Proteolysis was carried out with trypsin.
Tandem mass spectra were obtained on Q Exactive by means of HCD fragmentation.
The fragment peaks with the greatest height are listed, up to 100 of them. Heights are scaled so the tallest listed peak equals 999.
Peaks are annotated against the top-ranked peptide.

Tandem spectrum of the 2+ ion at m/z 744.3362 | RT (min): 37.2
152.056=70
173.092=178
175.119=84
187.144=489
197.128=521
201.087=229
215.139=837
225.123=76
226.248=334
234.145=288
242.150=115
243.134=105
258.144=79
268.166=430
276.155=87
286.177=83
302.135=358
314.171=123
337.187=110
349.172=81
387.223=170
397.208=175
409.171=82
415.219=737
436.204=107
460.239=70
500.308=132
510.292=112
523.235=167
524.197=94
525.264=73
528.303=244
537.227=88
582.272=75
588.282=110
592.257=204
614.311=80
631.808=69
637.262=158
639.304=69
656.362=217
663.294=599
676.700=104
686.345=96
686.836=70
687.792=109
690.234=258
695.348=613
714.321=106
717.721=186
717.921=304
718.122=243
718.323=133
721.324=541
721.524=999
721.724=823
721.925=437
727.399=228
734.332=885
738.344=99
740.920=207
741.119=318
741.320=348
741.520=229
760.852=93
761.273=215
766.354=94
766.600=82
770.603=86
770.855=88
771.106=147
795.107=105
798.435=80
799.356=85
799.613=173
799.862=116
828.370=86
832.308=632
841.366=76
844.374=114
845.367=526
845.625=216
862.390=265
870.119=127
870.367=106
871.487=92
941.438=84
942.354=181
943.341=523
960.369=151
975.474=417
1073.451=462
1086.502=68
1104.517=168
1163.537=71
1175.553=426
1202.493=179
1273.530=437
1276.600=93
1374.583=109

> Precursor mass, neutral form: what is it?
Subtract 1.00728 from the m/z and multiply the result by 2: 1486.658 Da.

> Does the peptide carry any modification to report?
Yes, the following: phosphorylation on S9.

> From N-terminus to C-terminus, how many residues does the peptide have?
Length: 14 residues.

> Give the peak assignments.
173.092 = int. TA, 187.144 = a2, 197.128 = b2-H2O, 201.087 = int. AE, 215.139 = b2, 225.123 = int. EL-H2O, 234.145 = y2, 242.150 = int. LQ, 243.134 = int. EL, 268.166 = b3-H2O, 286.177 = b3, 302.135 = int. TAE, 314.171 = int. AEL, 349.172 = y3, 387.223 = a4, 397.208 = b4-H2O, 415.219 = b4, 436.204 = y4, 500.308 = a5, 510.292 = b5-H2O, 523.235 = y5, 528.303 = b5, 537.227 = y10^2, 588.282 = y12-H3PO4^2, 592.257 = y6-H3PO4, 637.262 = y12^2, 656.362 = b6, 663.294 = y7-H3PO4, 687.792 = y13^2, 690.234 = y6, 695.348 = parent-H3PO4^2, 727.399 = b7, 734.332 = y8-H3PO4, 761.273 = y7, 798.435 = b8, 832.308 = y8, 862.390 = y9-H3PO4, 942.354 = y9-H2O, 943.341 = y9-NH3, 960.369 = y9, 975.474 = y10-H3PO4, 1073.451 = y10, 1104.517 = y11-H3PO4, 1175.553 = y12-H3PO4, 1202.493 = y11, 1273.530 = y12, 1276.600 = y13-H3PO4, 1374.583 = y13

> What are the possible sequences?
ITAELQAAS[+79.9663]SSDSK, good or ITAELQAASS[+79.9663]SDSK, speculative
Positional isomers that this scan does not fully resolve.

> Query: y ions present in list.
y2, y3, y4, y5, y6, y7, y8, y9, y10, y11, y12 and y13.

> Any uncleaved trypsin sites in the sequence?
Missed sites: 0.